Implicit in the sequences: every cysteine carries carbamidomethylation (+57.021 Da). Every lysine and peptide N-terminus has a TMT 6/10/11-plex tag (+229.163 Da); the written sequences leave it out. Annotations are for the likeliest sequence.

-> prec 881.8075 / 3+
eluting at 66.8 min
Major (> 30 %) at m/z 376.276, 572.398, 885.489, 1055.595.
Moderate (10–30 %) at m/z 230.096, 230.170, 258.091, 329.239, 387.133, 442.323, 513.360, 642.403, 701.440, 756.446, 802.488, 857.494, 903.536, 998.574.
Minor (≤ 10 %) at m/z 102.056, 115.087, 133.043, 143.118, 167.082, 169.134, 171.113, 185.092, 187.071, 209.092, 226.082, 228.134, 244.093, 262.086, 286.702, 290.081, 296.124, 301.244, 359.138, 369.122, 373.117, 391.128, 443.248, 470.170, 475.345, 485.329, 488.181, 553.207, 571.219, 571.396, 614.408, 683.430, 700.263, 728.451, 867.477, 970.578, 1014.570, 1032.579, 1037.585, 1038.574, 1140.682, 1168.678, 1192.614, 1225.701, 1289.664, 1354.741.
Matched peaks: y1+ +K (376.276), y2+ +V (475.345), y3+ +P (572.398), y3++ (286.702), y4+ +E (701.440), y5+ +T (802.488), y6+ +T (903.536), y7+ +E (1032.579), y8+ +C (1192.614), y9+ +P (1289.664), b1+ +V (329.239), b2+ +L (442.323), b3+ +A (513.360), b4+ +E (642.403), b5+ +N (756.446), b6+ +E (885.489), b7+ +I (998.574), b8+ +G (1055.595), b9+ +I (1168.678), b10+ +G (1225.701), b11+ +E (1354.741), y4-H2O+ (683.430), y7-H2O+ (1014.570), b6-H2O+ (867.477), b8-H2O+ (1037.585), b8-NH3+ (1038.574), a1+ (301.244), a4+ (614.408), a5+ (728.451), a6+ (857.494), a7+ (970.578), a9+ (1140.682), internal-IG-CO (143.118), internal-IG (171.113), internal-GE (187.071), internal-EN-H2O (226.082), internal-GIG (228.134), internal-PC-CO (230.096), internal-EN (244.093), internal-PC (258.091), internal-CE-CO (262.086), internal-CE (290.081), internal-EPC-H2O (369.122), internal-CET-H2O (373.117), internal-EPC (387.133), internal-CET (391.128), internal-PCET (488.181), imm(E) (102.056), imm(C(cam)) (133.043), cleaved tag (230.170)
Leading candidate: VLAENEIGIGEPCETTEPVK - very strong
Modified residues: only the fixed ones; Bond coverage: 19 of 19; Protein match: Titin (Ttn, A2ASS6); Position in protein: 29228-29247; Taxon: Mus musculus

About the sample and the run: The sample was sourced from Mus musculus. Sample details: material: skeletal muscle. Cleaved with trypsin. MS/MS acquired on Q Exactive HF.